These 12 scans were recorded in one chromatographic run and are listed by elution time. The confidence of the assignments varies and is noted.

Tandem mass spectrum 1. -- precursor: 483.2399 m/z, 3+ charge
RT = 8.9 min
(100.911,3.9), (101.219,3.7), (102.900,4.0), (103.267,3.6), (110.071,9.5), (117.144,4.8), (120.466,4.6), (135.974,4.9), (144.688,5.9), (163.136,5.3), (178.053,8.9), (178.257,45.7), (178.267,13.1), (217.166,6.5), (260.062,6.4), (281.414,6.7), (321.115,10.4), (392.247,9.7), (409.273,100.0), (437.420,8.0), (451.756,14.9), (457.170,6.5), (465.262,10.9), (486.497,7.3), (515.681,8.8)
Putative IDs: unknown
Observed mass: 1446.698 Da

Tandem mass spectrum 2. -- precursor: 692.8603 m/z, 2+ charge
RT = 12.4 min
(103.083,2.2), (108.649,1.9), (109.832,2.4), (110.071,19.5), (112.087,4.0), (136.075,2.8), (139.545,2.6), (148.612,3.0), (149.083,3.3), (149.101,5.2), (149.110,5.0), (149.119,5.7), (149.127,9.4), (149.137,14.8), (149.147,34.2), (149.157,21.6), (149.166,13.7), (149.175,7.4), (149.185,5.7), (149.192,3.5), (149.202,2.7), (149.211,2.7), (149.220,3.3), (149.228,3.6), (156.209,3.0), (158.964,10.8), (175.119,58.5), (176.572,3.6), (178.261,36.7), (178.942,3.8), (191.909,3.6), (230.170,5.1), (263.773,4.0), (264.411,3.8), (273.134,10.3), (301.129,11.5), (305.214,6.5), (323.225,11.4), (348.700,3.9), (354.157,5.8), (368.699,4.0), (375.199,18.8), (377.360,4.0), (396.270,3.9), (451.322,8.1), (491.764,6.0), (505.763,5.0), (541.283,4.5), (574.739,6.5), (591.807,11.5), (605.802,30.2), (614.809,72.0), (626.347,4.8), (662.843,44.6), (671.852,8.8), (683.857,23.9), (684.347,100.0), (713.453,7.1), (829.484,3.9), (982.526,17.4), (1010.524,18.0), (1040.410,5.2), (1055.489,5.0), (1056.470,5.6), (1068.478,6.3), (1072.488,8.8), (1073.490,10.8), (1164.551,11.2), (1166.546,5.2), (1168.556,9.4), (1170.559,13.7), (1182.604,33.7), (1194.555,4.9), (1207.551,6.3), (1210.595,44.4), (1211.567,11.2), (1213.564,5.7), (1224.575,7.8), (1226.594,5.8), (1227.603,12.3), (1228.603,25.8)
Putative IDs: none found
Observed mass: 1383.706 Da

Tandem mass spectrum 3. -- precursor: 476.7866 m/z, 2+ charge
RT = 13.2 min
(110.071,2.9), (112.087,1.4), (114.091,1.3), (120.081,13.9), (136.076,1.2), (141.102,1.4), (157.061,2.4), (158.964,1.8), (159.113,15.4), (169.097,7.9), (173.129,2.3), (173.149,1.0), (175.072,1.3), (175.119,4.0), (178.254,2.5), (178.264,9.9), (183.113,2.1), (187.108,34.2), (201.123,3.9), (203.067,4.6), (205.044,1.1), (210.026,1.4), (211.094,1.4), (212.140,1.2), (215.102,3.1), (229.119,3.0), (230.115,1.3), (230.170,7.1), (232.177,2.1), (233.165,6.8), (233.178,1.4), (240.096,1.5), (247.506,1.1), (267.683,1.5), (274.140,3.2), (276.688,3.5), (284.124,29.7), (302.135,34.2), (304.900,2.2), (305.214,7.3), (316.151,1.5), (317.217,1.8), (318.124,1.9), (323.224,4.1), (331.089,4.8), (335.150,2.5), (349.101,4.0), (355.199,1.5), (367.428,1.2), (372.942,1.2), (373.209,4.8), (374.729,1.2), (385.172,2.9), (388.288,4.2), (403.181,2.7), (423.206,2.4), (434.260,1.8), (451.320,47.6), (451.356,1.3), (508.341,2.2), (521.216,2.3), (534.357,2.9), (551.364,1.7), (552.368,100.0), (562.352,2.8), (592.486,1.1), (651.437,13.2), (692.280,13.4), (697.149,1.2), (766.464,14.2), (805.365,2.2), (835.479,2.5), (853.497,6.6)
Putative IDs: unknown
Observed mass: 951.559 Da

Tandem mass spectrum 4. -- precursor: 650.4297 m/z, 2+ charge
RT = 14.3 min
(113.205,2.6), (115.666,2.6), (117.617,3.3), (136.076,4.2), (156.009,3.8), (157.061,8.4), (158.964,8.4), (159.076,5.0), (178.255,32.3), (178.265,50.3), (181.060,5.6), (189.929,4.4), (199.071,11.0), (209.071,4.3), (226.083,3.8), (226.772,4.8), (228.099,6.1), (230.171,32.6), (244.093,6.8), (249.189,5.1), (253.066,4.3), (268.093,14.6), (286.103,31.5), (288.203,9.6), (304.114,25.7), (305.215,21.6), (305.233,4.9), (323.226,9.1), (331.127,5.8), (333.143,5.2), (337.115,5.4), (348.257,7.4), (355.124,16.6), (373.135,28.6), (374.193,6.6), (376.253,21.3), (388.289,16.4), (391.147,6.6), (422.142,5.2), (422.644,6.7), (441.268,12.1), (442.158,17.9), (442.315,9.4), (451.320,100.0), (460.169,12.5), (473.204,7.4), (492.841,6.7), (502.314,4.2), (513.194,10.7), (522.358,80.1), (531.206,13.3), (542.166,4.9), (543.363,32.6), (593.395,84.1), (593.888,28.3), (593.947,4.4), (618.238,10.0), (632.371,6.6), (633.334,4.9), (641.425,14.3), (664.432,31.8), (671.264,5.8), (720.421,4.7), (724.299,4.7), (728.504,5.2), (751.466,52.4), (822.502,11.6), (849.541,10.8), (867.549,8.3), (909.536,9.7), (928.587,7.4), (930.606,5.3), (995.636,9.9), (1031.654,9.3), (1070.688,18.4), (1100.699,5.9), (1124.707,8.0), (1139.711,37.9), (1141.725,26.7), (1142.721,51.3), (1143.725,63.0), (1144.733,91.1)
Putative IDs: no reliable match
Observed mass: 1298.845 Da

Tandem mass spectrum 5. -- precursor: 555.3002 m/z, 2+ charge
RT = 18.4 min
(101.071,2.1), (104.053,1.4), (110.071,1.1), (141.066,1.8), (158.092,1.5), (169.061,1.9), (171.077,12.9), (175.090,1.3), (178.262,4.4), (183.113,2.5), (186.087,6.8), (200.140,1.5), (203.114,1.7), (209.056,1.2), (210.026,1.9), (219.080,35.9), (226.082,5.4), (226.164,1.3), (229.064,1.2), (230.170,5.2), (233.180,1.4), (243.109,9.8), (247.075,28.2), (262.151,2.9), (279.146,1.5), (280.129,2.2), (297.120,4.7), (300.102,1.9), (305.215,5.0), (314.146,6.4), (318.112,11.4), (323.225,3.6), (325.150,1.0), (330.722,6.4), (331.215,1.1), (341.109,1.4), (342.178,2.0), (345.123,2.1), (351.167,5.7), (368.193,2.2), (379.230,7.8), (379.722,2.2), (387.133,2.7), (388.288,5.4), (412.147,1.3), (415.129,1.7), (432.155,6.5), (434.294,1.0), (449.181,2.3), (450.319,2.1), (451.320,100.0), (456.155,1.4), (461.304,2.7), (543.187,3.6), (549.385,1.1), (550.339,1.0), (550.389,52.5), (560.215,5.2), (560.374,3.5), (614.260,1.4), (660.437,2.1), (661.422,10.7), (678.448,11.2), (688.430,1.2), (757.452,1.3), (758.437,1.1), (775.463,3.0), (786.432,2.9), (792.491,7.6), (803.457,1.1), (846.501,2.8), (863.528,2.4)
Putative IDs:
1) (ac)-MGSNGLGK(tmtpro), probability 25%
Observed mass: 1108.586 Da
Fragment annotation:
ion	m/z
y1	451.32
b3	318.11
y4	678.45
y4-NH3	661.42
y5	792.49
b4	432.16
whole tag	305.22
y5-NH3	775.46
y4-H2O	660.44
internal NGLG	342.18
b3-H2O	300.10
b4-NH3	415.13
Imm-M	104.05
y4-NH3(2+)	331.22
y1-NH3	434.29

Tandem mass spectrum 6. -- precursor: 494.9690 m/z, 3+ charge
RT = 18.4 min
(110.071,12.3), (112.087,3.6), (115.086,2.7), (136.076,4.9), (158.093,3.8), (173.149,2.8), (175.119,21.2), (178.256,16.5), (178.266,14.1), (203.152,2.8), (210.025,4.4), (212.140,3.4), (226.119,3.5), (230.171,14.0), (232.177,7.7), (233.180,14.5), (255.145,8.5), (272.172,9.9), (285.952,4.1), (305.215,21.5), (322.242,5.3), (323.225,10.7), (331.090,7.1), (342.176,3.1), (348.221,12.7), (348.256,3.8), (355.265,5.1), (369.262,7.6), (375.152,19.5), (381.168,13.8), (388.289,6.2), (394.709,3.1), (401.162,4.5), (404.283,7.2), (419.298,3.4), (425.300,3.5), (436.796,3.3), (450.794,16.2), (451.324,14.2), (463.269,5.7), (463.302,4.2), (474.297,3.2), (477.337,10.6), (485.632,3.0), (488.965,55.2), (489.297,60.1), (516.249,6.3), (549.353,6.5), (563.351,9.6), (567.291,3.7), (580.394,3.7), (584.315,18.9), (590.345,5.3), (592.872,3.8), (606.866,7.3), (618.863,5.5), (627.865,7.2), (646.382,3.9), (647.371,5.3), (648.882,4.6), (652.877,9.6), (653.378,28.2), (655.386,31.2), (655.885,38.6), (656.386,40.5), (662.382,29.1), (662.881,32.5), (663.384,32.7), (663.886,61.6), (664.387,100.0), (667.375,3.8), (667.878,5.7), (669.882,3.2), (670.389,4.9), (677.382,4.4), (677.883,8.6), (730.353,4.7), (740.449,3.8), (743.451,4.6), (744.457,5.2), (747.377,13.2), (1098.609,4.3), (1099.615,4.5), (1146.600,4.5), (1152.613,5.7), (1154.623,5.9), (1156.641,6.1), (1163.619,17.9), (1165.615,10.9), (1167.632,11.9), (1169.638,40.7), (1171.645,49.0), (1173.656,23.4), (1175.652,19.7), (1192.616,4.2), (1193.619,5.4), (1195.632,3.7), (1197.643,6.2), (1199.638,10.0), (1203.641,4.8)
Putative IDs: no peptide assigned
Observed mass: 1481.885 Da

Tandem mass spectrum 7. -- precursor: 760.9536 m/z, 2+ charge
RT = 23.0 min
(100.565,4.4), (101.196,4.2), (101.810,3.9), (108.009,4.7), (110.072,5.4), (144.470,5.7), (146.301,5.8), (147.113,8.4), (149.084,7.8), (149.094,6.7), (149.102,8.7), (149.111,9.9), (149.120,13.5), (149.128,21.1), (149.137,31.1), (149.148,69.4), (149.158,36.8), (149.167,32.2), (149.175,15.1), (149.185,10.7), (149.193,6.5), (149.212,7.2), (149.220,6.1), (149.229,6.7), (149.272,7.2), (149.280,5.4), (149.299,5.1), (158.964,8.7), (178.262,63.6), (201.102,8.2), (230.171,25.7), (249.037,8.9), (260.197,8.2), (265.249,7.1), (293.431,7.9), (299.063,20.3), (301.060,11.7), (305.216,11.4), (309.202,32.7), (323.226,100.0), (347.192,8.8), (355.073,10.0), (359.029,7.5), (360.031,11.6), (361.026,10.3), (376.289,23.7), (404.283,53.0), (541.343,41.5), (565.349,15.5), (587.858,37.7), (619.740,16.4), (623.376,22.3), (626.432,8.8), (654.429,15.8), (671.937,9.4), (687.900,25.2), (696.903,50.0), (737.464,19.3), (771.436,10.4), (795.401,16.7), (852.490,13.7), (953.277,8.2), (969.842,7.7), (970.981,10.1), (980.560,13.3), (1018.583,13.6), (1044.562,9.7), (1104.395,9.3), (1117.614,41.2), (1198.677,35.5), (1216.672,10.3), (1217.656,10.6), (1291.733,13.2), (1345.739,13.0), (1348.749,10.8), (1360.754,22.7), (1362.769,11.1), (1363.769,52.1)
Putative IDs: none found
Observed mass: 1519.893 Da

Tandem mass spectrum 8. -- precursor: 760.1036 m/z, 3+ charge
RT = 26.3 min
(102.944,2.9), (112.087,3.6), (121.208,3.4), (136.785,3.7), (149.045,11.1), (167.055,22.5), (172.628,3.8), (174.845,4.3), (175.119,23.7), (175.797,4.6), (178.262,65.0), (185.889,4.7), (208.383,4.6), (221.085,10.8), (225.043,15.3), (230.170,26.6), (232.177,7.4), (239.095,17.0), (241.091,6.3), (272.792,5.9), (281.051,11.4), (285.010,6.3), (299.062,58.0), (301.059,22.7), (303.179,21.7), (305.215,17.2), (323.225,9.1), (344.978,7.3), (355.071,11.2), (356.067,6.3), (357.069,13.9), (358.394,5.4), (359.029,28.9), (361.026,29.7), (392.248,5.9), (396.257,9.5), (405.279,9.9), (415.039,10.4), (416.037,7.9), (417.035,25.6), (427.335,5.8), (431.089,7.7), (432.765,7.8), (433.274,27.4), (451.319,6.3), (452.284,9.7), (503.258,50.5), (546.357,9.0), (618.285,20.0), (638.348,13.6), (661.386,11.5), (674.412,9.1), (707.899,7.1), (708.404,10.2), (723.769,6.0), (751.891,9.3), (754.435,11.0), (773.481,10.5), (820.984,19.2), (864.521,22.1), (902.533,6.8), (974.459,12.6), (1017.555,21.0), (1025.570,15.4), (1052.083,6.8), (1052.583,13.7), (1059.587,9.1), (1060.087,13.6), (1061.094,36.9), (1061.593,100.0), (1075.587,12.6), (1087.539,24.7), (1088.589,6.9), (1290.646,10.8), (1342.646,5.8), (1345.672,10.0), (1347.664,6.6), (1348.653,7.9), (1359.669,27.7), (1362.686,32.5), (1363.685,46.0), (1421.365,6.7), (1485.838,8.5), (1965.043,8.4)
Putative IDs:
1) (tmtpro)-FADTQK(tmtpro)DK(tmtpro)EQR, probability 45%
Observed mass: 2277.289 Da
Fragment annotation:
ion	m/z
y1	175.12
y4	864.52
y2	303.18
y8(2+)	820.98
whole tag	305.22
b10(2+)	1052.58
b3	638.35
parent-NH3(3+)	754.44
b7(2+) iso1	708.40
b1	452.28
y4(2+)	432.77
b7(2+)	707.90
Imm-R-NH3	112.09
Probably mixed in: (tmtpro)-QLQVEDAQER, 2+, precursor 760.41. Ions: y4 503.26, b2 546.36, y5 618.29, b3 674.41, b4 773.48, b5 902.53, y8 974.46, b6 1017.56, y9 1087.54, b7 1088.59

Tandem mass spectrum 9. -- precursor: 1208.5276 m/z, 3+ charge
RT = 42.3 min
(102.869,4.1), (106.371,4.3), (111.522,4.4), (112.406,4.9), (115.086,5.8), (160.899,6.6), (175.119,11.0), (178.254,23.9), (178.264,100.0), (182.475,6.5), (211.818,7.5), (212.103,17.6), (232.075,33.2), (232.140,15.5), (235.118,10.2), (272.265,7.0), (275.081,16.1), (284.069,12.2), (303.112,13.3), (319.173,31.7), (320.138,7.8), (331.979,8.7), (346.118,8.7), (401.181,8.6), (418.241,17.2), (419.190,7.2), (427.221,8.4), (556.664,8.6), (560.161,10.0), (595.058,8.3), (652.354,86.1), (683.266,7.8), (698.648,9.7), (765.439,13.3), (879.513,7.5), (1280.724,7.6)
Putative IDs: no confident match
Observed mass: 3622.561 Da

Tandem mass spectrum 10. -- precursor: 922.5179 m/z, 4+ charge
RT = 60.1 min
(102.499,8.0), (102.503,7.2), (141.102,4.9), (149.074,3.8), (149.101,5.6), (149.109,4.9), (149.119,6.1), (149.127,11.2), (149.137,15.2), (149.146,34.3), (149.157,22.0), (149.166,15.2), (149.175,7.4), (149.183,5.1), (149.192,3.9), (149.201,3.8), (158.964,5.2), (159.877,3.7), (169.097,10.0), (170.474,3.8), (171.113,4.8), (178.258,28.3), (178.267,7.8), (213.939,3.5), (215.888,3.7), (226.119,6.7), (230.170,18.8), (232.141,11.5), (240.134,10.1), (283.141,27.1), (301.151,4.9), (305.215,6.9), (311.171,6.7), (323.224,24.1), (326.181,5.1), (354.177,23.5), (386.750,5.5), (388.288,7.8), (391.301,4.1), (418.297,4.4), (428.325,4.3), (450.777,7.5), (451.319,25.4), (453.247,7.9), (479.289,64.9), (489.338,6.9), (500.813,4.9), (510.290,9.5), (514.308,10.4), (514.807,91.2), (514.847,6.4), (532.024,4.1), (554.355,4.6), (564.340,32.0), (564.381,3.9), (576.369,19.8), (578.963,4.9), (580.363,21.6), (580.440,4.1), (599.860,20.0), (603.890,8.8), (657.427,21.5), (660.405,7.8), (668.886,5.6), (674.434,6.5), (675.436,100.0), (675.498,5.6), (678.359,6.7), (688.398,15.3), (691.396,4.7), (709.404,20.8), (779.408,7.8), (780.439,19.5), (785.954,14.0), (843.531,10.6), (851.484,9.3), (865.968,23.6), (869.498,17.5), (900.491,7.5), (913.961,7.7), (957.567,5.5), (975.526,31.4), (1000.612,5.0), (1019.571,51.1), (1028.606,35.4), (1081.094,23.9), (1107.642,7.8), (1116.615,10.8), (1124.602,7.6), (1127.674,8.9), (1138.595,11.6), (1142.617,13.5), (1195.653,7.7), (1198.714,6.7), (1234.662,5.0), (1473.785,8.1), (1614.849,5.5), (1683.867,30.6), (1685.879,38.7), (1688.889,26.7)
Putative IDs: not identified
Observed mass: 3686.042 Da

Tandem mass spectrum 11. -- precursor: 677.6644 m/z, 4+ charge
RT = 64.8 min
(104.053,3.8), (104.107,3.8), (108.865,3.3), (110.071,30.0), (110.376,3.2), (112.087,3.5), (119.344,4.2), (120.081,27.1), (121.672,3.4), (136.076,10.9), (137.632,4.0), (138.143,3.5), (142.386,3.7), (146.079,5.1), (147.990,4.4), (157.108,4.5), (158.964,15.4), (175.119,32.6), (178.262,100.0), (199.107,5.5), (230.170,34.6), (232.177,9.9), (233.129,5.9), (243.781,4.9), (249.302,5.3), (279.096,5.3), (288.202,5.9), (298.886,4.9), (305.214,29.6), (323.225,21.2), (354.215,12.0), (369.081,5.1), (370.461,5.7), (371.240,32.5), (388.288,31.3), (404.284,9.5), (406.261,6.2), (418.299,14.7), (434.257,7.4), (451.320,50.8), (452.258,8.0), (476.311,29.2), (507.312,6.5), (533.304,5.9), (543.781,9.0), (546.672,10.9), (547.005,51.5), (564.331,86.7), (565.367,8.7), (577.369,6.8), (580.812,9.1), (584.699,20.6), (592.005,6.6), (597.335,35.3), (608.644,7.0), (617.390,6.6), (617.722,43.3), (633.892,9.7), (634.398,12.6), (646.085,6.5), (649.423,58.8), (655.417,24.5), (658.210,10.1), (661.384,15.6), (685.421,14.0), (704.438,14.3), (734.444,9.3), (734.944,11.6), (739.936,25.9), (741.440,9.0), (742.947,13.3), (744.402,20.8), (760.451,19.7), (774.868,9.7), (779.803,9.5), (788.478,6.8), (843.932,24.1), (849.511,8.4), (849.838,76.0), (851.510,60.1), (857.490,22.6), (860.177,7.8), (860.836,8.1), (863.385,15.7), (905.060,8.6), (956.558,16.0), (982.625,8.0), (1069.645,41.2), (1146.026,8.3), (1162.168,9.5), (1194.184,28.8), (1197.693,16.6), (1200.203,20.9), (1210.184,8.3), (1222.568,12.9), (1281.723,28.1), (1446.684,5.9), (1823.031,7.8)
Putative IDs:
1) (tmtpro)-EK(tmtpro)QK(tmtpro)PDIVLFPEPVR, probability 95%
Error: +1.1 ppm
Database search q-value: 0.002
Observed mass: 2706.628 Da
Fragment annotation:
ion	m/z
b6(3+)	547.01
b8(3+)	617.72
y9	1069.65
y5	597.34
y1	175.12
y3	371.24
whole tag	305.21
b4(3+)	476.31
y11	1281.72
Imm-F	120.08
b9(3+)	655.42
y7	857.49
y6	744.40
b7(3+)	584.70
y8	956.56
b10(3+)	704.44
y3-NH3	354.22
b12(3+)	779.80
b9(2+)	982.63
b1	434.26
a1	406.26
y1-H2O	157.11
Imm-R-NH3	112.09

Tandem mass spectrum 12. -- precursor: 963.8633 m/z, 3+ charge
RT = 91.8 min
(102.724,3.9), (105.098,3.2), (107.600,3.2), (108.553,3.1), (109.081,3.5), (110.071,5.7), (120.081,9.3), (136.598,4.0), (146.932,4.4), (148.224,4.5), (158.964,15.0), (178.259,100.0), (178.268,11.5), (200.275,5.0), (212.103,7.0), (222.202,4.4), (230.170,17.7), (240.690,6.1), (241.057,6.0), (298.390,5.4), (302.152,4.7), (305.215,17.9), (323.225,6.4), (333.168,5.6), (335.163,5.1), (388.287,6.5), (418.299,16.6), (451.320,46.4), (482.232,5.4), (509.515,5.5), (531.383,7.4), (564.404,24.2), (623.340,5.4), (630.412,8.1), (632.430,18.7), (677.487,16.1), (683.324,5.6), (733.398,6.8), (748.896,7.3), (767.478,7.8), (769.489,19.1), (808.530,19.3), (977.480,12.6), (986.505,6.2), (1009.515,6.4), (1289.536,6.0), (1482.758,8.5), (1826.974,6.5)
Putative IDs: unknown
Observed mass: 2888.568 Da

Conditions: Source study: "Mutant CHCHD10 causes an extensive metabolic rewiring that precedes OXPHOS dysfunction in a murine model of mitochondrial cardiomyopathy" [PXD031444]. The material is from Mus musculus. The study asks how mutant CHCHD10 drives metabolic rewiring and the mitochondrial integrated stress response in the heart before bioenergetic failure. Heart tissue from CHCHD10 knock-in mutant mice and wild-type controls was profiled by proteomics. Proteins were cut into peptides with trypsin. Instrument = Orbitrap Fusion Lumos; fragmentation = HCD.